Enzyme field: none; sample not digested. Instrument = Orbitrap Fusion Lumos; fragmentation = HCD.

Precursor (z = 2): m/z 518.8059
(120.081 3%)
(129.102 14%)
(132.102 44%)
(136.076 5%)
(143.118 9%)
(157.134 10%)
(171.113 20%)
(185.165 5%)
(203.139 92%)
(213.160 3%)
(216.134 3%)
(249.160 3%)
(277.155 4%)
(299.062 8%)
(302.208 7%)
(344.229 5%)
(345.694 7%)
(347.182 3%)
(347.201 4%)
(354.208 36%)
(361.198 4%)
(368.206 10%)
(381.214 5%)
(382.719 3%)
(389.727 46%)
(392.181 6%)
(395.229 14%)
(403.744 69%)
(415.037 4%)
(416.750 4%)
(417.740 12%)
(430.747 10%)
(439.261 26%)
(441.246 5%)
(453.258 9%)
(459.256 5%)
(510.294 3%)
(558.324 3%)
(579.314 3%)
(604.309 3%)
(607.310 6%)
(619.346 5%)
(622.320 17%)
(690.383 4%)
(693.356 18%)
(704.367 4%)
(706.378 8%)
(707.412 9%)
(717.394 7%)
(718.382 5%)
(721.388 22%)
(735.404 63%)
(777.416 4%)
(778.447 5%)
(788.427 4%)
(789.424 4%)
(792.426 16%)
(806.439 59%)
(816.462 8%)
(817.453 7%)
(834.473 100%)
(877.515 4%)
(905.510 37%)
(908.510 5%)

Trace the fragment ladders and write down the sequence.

The precursor m/z of 518.8059 at charge 2+ translates to a neutral mass of 1035.597 Da.

Take water plus a proton (19.018) as the start and read the y series from the C-terminus:
y1 132.102: +113.084 = L/I
y2 203.139: +71.037 = A
y3 302.208: +99.069 = V
y(n) 908.510: +606.302 = a gap, left open
From: last y ion; to: whole peptide (MH+); difference: 128.09 = K

b ions, from the N-terminus, starting at a proton (1.007):
b2 216.134: +215.127 = maybe K + S; order not shown
b3 344.229: +128.095 = K
b4 459.256: +115.027 = D
b5 622.320: +163.064 = Y
b6 735.404: +113.084 = L/I
b7 834.473: +99.069 = V
b8 905.510: +71.037 = A
Last b ion to whole peptide (MH+, less water): 113.08 = L/I

b 216.134 plus y 908.510 differs from the neutral mass plus two protons by 87.03 = S

Answer: the peptide is KSKDYIVAL, with calculated mass 1035.596 Da. Caveat: nothing in these steps tells L from I.

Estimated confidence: secure
Fragment matches: 132.102 -> y1, 136.076 -> imm. Y, 143.118 -> internal-VA-CO, 171.113 -> internal-VA, 185.165 -> internal-IV-CO, 203.139 -> y2, 213.160 -> internal-IV, 216.134 -> b2, 249.160 -> internal-YI-CO, 277.155 -> internal-YI, 302.208 -> y3, 344.229 -> b3, 368.206 -> b6^2+, 392.181 -> internal-DYI, 417.740 -> b7^2+, 441.246 -> b4-H2O, 453.258 -> b8^2+, 459.256 -> b4, 510.294 -> prec-NH3^2+, 604.309 -> b5-H2O, 622.320 -> b5, 707.412 -> a6, 717.394 -> b6-H2O, 718.382 -> b6-NH3, 735.404 -> b6, 816.462 -> b7-H2O, 817.453 -> b7-NH3, 834.473 -> b7, 877.515 -> a8, 905.510 -> b8, 908.510 -> y8